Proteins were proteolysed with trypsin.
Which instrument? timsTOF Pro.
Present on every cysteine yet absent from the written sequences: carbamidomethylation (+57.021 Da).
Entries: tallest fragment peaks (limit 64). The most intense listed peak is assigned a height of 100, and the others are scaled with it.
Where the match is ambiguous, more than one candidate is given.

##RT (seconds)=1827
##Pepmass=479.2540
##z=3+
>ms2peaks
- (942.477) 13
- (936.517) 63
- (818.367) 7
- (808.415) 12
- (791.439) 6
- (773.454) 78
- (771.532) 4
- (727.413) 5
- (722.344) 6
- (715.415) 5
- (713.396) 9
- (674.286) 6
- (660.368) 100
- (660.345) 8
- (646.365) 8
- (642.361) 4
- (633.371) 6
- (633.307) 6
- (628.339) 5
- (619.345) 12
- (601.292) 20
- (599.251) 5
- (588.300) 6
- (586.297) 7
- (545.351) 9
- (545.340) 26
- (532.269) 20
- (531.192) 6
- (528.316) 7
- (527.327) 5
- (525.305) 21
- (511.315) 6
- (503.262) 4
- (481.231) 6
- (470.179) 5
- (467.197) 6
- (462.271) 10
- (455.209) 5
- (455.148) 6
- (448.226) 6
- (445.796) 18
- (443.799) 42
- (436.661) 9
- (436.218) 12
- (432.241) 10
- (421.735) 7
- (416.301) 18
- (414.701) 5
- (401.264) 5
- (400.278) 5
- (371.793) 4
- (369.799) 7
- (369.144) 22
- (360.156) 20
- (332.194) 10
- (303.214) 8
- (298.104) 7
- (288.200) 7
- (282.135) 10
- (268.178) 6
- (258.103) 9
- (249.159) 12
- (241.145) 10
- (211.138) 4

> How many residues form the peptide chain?
Its length is 12 residues.

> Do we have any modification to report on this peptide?
The answer is no.

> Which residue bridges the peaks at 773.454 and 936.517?
A residue mass of 163.063, that of tyrosine (Y), matches the observed gap of 163.063.

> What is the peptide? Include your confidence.
EADAIYLDEIRK (0.99)

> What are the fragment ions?
298.104 b3-H2O, 303.214 y2, 369.144 b4-H2O, 416.301 y3, 525.305 y8^2, 527.327 y4-H2O, 528.316 y4-NH3, 545.340 y4, 642.361 y5-H2O, 660.368 y5, 773.454 y6, 936.517 y7

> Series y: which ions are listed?
y2, y3, y4, y5, y6, y7 and y8.

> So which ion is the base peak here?
At m/z 660.368: y5, corresponding to the last 5 residues (DEIRK), charge 1+.

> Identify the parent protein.
GMP synthase [glutamine-hydrolyzing] (guaA, Q577H0), residues 421 to 432.